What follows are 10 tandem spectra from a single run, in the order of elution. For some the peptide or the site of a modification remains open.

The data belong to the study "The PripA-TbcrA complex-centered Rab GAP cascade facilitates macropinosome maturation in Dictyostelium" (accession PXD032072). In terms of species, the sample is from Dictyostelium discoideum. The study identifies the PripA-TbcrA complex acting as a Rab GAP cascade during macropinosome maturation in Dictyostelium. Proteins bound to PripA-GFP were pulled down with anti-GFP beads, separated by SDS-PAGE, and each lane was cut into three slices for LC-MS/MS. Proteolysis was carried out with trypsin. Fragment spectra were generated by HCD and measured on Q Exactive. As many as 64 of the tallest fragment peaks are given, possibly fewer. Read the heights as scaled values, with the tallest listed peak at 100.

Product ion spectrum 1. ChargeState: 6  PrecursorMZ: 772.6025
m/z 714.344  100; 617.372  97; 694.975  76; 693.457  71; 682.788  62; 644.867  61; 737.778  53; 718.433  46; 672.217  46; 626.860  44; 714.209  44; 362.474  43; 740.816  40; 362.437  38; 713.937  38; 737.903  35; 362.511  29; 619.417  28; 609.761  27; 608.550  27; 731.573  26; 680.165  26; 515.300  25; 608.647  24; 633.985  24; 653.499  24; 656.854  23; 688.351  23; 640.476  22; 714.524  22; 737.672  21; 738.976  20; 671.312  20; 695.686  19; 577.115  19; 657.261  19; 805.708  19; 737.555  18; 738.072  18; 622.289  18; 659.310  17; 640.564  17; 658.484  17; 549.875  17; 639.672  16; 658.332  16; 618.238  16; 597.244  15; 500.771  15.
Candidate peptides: no confident match
Precursor neutral mass: 4629.571 Da

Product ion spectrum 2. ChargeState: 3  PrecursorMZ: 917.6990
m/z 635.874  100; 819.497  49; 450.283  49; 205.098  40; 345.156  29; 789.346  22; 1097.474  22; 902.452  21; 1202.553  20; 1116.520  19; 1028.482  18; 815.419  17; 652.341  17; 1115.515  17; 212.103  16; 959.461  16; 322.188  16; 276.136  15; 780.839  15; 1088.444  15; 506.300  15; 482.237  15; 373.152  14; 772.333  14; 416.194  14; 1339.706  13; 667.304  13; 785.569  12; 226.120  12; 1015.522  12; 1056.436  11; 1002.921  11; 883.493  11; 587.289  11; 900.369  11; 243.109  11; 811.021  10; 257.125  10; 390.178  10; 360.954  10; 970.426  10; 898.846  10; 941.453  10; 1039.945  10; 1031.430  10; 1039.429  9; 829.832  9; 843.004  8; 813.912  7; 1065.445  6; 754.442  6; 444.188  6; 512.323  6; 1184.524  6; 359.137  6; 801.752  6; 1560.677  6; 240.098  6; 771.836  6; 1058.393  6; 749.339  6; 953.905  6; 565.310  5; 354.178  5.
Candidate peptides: unidentified
Precursor neutral mass: 2750.075 Da

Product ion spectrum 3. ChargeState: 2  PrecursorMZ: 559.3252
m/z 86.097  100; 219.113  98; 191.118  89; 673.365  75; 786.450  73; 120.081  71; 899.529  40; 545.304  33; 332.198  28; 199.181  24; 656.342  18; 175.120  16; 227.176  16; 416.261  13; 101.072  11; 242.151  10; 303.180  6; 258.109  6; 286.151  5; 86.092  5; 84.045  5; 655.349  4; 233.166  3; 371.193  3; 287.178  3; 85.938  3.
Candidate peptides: not identified
Precursor neutral mass: 1116.636 Da

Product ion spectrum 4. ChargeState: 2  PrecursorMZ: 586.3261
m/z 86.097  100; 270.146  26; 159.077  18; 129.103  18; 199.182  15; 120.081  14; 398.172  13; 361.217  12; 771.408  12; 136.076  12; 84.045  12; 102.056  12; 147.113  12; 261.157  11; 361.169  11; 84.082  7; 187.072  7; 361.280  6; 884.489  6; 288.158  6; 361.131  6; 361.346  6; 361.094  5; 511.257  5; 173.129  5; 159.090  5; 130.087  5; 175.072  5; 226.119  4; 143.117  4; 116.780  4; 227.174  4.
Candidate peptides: {"SSLISYFINK": 0.90}
PTMs: none
Precursor error: +7.8 ppm
Protein match: WD40 repeat-containing protein (DDB_G0293070, Q54CB5)
Precursor neutral mass: 1170.638 Da
Peak identities:
* 147.113 = y_1
* 261.157 = y_2
* 771.408 = y_6
* 884.489 = y_7
* 175.072 = b_2
* 288.158 = b_3
* 129.103 = y_1-H2O
* 130.087 = y_1-NH3
* 270.146 = b_3-H2O
* 199.182 = int LI-CO
* 227.174 = int LI
* 398.172 = int SYF
* 511.257 = int ISYF
* 84.082 = K-NH3 immonium
* 86.097 = L/I immonium
* 120.081 = F immonium
* 136.076 = Y immonium

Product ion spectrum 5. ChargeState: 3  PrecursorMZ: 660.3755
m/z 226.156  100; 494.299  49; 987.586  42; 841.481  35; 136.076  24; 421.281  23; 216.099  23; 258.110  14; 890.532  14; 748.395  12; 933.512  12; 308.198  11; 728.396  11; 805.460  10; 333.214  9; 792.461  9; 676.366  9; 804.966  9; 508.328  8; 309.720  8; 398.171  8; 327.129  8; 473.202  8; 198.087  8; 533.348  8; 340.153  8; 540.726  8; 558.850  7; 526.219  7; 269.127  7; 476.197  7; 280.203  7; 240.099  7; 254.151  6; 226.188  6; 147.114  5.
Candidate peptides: unassigned
Precursor neutral mass: 1978.105 Da

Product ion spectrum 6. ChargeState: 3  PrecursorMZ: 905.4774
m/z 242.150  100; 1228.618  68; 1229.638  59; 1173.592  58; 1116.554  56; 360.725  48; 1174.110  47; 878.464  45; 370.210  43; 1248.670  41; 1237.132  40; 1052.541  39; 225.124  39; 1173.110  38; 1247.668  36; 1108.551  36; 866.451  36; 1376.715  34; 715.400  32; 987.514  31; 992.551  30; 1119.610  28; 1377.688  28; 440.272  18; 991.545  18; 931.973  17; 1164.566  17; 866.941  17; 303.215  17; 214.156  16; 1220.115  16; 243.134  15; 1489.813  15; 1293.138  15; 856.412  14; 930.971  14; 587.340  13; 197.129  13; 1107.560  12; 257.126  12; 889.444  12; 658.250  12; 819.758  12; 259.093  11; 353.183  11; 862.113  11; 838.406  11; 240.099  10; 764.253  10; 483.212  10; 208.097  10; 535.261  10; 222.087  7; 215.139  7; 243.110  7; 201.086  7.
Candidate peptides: not identified
Precursor neutral mass: 2713.410 Da

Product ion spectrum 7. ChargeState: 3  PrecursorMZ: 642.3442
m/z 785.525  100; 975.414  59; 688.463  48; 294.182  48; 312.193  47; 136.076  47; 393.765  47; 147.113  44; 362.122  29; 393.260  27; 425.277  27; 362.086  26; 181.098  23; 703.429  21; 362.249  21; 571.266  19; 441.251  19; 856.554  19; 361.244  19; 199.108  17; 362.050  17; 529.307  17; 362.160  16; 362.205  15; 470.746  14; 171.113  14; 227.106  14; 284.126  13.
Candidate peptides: {"ANFHTGMFSFPTLILTK": 0.90}
PTMs: none
Precursor error: +9.9 ppm
Protein match: Phosphatidylinositol-3,4,5-trisphosphate 3-phosphatase (DDB_G0289979, Q54GT8)
Precursor neutral mass: 1924.011 Da
Peak identities:
* 147.113 = y_1
* 361.244 = y_3
* 688.463 = y_6
* 785.525 = y_7
* 393.260 = y_7++
* 571.266 = b_5
* 975.414 = b_9-H2O
* 294.182 = int PTL-H2O
* 312.193 = int PTL
* 425.277 = int PTLI

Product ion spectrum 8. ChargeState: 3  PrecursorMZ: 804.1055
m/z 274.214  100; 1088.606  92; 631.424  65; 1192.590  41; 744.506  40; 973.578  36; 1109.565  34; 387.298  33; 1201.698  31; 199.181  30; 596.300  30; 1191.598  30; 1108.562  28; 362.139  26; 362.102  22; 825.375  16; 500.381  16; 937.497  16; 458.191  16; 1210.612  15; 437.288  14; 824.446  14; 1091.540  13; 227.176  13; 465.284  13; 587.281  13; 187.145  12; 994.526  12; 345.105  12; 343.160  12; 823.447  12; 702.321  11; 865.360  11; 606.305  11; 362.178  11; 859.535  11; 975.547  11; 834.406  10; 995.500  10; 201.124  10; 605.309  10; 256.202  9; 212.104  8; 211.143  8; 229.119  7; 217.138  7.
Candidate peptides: not identified
Precursor neutral mass: 2409.295 Da

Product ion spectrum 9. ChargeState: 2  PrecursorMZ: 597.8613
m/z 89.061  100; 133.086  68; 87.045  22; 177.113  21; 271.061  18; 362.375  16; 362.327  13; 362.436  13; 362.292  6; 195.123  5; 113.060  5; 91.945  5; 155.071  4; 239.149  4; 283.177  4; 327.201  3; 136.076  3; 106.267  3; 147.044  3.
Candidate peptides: no reliable match
Precursor neutral mass: 1193.708 Da

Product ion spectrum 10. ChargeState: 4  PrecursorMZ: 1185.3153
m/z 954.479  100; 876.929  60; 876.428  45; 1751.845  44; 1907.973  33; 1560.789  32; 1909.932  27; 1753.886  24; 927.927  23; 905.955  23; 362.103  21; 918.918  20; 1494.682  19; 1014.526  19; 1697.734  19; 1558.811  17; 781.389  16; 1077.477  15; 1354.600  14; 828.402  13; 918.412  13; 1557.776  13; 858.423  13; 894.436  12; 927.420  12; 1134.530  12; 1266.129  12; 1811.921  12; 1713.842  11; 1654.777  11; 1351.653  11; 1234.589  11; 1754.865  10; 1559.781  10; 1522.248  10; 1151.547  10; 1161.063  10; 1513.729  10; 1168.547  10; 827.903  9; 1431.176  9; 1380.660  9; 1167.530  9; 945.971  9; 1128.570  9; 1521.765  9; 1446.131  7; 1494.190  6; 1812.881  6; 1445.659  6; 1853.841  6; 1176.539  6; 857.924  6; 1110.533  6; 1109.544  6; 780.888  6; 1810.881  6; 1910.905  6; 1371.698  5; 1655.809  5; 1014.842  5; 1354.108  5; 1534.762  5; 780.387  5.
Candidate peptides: no peptide assigned
Precursor neutral mass: 4737.232 Da